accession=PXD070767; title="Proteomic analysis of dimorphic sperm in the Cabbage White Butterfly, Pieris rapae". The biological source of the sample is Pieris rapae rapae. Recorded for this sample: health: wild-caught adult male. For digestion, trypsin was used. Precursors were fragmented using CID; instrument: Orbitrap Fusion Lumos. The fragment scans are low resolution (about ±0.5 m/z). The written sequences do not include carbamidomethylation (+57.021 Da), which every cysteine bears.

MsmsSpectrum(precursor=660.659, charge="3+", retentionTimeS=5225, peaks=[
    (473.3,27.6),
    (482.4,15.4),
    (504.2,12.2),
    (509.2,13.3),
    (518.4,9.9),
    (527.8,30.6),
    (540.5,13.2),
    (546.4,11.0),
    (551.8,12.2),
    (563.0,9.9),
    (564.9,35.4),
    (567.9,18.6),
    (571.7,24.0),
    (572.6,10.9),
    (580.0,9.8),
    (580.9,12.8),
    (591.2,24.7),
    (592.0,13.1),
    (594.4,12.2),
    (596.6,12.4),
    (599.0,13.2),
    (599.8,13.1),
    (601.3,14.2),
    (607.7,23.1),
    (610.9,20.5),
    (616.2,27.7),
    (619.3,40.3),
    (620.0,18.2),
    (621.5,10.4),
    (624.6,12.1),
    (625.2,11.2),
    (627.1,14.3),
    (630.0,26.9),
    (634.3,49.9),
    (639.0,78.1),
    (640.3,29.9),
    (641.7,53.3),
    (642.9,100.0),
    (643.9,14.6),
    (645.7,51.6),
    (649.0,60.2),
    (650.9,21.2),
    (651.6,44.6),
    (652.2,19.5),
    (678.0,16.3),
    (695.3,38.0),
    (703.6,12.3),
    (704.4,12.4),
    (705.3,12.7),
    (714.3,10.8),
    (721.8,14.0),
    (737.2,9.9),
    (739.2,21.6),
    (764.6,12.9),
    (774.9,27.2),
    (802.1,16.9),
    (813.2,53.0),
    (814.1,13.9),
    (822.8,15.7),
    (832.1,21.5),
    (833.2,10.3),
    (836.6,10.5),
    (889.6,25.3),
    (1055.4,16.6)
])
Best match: QLSDFSATLQNALSDANGK - 0.90
Modifications: none
Explained intensity: 20%
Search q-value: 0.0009
Measured neutral mass: 1978.955 Da
Peak labels: 504.2 y5; 704.4 y7; 509.2 y10²⁺; 616.2 y12²⁺; 651.6 y13²⁺; 482.4 b9²⁺; 546.4 b10²⁺; 639.0 b12²⁺; 832.1 b16²⁺; 591.2 y6 or b5; 695.3 y14²⁺ or b13²⁺